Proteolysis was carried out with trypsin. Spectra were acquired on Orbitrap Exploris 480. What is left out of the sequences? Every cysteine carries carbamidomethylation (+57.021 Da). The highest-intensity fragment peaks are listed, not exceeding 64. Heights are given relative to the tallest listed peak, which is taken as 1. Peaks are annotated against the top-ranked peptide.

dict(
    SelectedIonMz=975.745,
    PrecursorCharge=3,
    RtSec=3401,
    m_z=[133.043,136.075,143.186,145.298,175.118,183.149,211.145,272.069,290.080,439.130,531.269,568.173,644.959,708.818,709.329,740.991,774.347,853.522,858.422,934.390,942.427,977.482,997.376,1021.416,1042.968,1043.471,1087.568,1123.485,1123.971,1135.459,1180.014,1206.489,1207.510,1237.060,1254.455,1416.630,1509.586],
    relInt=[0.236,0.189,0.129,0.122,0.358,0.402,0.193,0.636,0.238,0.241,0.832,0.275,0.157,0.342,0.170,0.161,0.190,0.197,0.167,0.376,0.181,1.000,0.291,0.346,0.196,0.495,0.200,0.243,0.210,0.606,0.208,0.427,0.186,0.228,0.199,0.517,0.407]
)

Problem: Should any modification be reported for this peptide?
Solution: Yes, acetylation on the N-terminus.

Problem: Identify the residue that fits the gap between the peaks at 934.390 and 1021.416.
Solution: The interval measures 87.026 and matches serine (S), residue mass 87.032.

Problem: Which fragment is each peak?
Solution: 175.118 -> y1 +R; 531.269 -> y4 +PCV; 774.347 -> y6 +NE; 934.390 -> y7 +C; 1021.416 -> y8 +S; 1135.459 -> y9 +N; 1206.489 -> y10 +A; 1416.630 -> y12 +PL; 708.818 -> y12²⁺; 1042.968 -> y18²⁺; 290.080 -> b2 +(ac)-SC; 568.173 -> b4 +YD; 997.376 -> b7 +LCR; 1254.455 -> b9 +PC; 1509.586 -> b12 +GPT; 272.069 -> b2-H2O; 183.149 -> int PL-CO; 211.145 -> int PL; 439.130 -> int CYD; 133.043 -> C(cam) immonium; 136.075 -> Y immonium

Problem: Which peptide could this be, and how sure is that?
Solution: (ac)-SCYDLCRPCGPTPLANSCNEPCVR (confidence 0.99)

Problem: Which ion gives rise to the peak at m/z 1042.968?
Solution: The signal at m/z 1042.968 corresponds to y18²⁺, namely the last 18 residues (RPCGPTPLANSCNEPCVR), charge 2+.

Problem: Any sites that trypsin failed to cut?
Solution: The peptide contains none.

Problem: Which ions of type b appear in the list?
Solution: b2, b4, b7, b9 and b12.